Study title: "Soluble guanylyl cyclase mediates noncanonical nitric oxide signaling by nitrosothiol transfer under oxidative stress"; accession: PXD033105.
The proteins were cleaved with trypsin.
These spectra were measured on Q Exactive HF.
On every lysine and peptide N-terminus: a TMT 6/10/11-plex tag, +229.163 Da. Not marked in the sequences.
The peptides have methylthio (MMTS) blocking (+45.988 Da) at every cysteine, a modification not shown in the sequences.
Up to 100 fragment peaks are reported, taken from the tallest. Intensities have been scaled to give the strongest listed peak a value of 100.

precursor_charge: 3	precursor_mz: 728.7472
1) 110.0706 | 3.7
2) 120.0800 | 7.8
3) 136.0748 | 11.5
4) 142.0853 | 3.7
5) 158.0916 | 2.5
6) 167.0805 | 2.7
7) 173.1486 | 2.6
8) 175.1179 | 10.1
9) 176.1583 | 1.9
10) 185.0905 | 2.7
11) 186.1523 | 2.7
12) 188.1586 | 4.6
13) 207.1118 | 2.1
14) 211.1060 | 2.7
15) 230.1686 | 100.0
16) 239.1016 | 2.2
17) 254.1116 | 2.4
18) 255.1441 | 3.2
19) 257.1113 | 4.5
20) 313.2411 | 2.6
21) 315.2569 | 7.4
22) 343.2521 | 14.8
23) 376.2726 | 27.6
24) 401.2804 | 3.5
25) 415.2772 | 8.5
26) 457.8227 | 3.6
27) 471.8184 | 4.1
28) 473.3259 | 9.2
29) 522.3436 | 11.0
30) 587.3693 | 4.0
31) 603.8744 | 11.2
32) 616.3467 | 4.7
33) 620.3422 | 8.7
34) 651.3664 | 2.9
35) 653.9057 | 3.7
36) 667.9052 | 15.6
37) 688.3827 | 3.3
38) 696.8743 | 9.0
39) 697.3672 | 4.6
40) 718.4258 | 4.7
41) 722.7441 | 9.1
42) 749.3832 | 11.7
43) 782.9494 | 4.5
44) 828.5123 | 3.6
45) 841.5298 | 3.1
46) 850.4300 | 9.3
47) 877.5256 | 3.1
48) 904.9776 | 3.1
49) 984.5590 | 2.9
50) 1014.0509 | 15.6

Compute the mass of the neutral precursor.
2183.220 Da, found by subtracting 1.00728 from the m/z and multiplying the difference by 3.

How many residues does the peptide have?
The peptide has 12 residues.

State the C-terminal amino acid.
Lysine, K.

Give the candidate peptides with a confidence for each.
IKELTYQTEEDK 0.99

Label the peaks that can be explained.
imm. Y = 136.0748; cleaved tag = 230.1686; a1 = 315.2569; b1 = 343.2521; y1 = 376.2726; b3(2+) = 415.2772; b4(2+) = 471.8184; b5(2+) = 522.3436; b6(2+) = 603.8744; y3 = 620.3422; b7(2+) = 667.9052; b8(2+) = 718.4258; prec-H2O(3+) = 722.7441; y4 = 749.3832; b9(2+) = 782.9494; y5 = 850.4300; b11(2+) = 904.9776

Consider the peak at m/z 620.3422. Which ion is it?
The peak at m/z 620.3422 is assigned to y3, which represents the last 3 residues (EDK), charge 1+.